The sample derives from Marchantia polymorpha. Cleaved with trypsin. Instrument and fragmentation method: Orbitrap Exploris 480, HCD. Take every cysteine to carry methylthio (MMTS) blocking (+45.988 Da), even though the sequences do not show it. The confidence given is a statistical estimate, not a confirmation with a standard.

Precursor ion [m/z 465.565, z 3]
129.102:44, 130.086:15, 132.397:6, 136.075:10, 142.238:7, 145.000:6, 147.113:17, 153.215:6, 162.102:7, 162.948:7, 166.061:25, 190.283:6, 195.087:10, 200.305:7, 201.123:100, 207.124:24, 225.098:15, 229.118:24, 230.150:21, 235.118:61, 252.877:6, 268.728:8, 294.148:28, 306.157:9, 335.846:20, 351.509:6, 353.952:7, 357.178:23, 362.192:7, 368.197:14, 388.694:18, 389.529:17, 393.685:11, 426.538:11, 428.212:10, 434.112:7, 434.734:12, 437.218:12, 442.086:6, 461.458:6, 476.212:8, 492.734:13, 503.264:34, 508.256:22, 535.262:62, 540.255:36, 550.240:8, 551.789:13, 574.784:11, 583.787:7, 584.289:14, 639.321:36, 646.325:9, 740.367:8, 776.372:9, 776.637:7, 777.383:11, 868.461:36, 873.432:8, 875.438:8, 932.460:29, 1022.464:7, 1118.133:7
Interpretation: VEPHGVNRPDM(ox)K [confident]
Elemental formula: C58H95N19O19S | Monoisotopic mass: 1393.6772 Da | Explained intensity: 47% | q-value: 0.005 | Precursor neutral mass: 1393.673 Da
Fragment annotation: 201.123 a2, 535.262 y9^2, 129.102 y1-H2O, 868.461 y8-CH4SO, 503.264 y9-CH4SO^2, 932.460 y8, 294.148 y2, 229.118 b2, 357.178 y9^3, 230.150 y2-CH4SO, 389.529 y10^3, 147.113 y1, 130.086 y1-NH3, 551.789 y10-CH4SO^2, 574.784 y10-H2O^2, 776.372 y6, 875.438 y7, 583.787 y10^2